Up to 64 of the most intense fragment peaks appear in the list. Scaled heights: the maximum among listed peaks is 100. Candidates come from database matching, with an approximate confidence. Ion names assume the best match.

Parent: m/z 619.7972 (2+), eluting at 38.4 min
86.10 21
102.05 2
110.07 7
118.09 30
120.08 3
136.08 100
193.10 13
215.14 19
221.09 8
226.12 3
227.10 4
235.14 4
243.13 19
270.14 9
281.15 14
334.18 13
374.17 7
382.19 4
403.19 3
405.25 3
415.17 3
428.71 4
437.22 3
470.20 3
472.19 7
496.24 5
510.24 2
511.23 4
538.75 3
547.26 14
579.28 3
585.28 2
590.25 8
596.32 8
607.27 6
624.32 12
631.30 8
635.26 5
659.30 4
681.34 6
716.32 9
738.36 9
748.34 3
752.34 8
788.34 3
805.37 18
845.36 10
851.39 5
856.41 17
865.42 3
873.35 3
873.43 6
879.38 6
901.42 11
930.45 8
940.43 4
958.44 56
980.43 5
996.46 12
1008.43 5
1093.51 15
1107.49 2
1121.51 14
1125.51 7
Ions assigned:
- 118.09: y(1) +V
- 281.15: y(2) +Y
- 752.34: y(7)
- 865.42: y(8) +L
- 996.46: y(9) +M
- 1125.51: y(10) +E
- 243.13: b(2) +IE
- 374.17: b(3) +M
- 624.32: b(5) +LH
- 681.34: b(6) +G
- 738.36: b(7) +G
- 901.42: b(8) +Y
- 958.44: b(9) +G
- 1121.51: b(10) +Y
- 1107.49: y(10)-H2O
- 940.43: b(9)-H2O
- 215.14: a(2)
- 596.32: a(5)
- 873.43: a(8)
- 930.45: a(9)
- 1093.51: a(10)
- 193.10: internal-GY-CO
- 221.09: internal-GY
- 382.19: internal-MLH
- 415.17: internal-HGGY
- 511.23: internal-EMLH
- 86.10: L/I immonium
- 102.05: E immonium
- 110.07: H immonium
- 136.08: Y immonium
Candidates:
1. IEMLHGGYGYV | 99%
Theoretical neutral mass: 1237.5801 Da
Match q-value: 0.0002
Peptide ends: one end was not made by the enzyme
Residues the ladder does not order: none

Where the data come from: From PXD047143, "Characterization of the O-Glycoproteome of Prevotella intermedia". The sample originates from Prevotella intermedia ATCC 25611 = DSM 20706. Recorded for this sample: strain: ATCC 25611. The digestion used trypsin. Recorded with HCD fragmentation (instrument: Orbitrap Fusion Lumos).